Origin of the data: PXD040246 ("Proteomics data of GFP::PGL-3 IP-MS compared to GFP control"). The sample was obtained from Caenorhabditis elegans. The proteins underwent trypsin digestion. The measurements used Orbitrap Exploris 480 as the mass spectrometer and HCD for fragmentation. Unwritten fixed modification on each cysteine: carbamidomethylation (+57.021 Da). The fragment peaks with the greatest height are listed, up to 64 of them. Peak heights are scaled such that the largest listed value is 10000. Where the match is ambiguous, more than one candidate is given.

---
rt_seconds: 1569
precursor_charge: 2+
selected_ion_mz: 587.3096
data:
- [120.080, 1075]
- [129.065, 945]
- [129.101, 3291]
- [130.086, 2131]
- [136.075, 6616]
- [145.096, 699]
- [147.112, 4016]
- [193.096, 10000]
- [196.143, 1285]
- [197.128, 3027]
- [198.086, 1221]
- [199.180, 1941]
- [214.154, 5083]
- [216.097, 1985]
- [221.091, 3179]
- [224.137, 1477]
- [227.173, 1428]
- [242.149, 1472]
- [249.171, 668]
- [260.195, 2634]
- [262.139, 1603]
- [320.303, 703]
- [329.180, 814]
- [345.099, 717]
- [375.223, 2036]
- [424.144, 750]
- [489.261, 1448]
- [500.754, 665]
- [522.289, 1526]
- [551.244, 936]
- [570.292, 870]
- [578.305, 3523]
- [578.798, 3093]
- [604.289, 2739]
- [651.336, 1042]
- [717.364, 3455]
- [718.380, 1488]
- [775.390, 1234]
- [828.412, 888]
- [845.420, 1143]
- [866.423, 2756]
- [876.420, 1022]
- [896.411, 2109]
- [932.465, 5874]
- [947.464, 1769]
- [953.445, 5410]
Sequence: QISQIDNDLK
Probability: 0.99
Mass error: +0.8 ppm
Cleavages seen: 8 of 9
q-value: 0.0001
From protein: V-type proton ATPase subunit C (vha-11, Q9XXU9)
Residues: 130-139
Taxon: Caenorhabditis elegans
Residues the ladder does not order: Q1-I2
Explained peaks:
932.47  y8
214.15  a2
147.11  y1
578.31  precursor-H2O^2+
717.36  y6
129.10  y1-H2O
578.80  precursor-NH3^2+
604.29  y5
260.20  y2
130.09  y1-NH3
896.41  b8-H2O
375.22  y3
216.10  SQ internal
224.14  b2-H2O
242.15  b2
489.26  y4
198.09  SQ-H2O internal
845.42  y7
828.41  y7-NH3
329.18  b3
345.10  DND internal